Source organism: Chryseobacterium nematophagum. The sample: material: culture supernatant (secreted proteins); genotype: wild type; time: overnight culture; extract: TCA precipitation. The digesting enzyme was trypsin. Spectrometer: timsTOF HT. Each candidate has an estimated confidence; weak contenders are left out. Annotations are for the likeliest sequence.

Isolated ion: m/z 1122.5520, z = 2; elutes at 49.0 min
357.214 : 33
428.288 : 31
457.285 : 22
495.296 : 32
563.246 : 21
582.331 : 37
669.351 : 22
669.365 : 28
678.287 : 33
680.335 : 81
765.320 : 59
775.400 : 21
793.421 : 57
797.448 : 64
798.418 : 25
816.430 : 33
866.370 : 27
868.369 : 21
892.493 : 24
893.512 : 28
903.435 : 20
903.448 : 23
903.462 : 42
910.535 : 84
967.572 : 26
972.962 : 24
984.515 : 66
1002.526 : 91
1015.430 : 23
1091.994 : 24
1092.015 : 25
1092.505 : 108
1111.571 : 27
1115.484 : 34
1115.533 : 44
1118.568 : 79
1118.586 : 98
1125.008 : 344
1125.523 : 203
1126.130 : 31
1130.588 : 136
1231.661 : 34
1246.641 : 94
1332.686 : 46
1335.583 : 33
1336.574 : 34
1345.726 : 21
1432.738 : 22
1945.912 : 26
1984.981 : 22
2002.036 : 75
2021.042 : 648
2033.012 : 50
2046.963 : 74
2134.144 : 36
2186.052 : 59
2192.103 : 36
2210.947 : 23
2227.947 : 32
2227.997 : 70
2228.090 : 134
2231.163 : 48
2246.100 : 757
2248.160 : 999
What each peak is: 678.287 -> y(5), 765.320 -> y(6) +S, 866.370 -> y(7) +T, 972.962 -> y(17)²⁺, 357.214 -> b(4), 797.448 -> b(8), 910.535 -> b(9) +I, 1231.661 -> b(12) +GYT, 893.512 -> b(9)-NH3
Match: VVTGVINNIGYTFTSDQEMR - 90%
Modifications: none
Molecular formula: C97H154N26O33S
Theoretical neutral mass: 2243.0892 Da
Precursor error: +0.1 ppm
Matched intensity: 7%
Backbone bonds with an ion: 8 of 19
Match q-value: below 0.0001
Source protein: F5/8 type C domain-containing protein (D1632_13725, A0A3M7L7B7)
Location: 2053-2072
Organism: Chryseobacterium nematophagum
Observed mass: 2243.089 Da